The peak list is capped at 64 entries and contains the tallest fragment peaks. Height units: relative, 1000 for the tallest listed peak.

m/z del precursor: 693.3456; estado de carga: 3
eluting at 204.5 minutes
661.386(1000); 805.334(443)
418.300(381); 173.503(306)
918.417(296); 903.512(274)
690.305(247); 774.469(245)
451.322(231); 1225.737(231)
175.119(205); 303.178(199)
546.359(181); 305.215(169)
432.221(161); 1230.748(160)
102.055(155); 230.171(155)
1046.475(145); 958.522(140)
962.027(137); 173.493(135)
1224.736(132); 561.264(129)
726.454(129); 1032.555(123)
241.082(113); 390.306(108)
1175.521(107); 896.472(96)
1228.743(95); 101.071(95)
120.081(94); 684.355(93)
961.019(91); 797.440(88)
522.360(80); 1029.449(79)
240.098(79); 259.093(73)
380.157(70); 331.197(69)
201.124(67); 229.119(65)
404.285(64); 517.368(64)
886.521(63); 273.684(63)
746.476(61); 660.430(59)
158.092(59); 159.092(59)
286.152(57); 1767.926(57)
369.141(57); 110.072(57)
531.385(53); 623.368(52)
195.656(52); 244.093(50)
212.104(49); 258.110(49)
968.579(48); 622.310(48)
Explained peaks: 661.386 [b3], 805.334 [y7], 418.300 [b1], 918.417 [y8], 903.512 [b5], 690.305 [y6], 774.469 [b4], 175.119 [y1], 303.178 [y3], 546.359 [b2], 305.215 [whole tag], 432.221 [y4], 102.055 [imm E], 1046.475 [y9], 561.264 [y5], 1032.555 [b6], 241.082 [internal-EE-18], 390.306 [a1], 1175.521 [y10], 101.071 [imm Q], 1029.449 [y9-17], 240.098 [internal-EQ-18], 259.093 [internal-EE], 201.124 [internal-DL-28], 229.119 [internal-DL], 746.476 [a4], 158.092 [y1-17], 286.152 [y3-17], 244.093 [internal-QD], 258.110 [internal-EQ]
Candidate: [+304.2071]-IQDLEEQLDEEEGAR
Certainty: 99%
Alternative assignments: none found
Mods: a TMTpro tag on the N-terminus
Error: +0.7 ppm
Backbone bonds with an ion: 13 of 14
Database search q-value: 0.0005
From protein: Myosin-10 (Myh10, Q61879)
Taxon: Mus musculus
Neutral mass: 2077.015 Da
Order taken from the database: G13-A14

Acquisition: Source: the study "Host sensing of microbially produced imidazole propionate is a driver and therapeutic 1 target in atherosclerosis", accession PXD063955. Taxon: Mus musculus. The digesting enzyme was trypsin. Mass spectrometer Orbitrap Fusion, fragmentation HCD.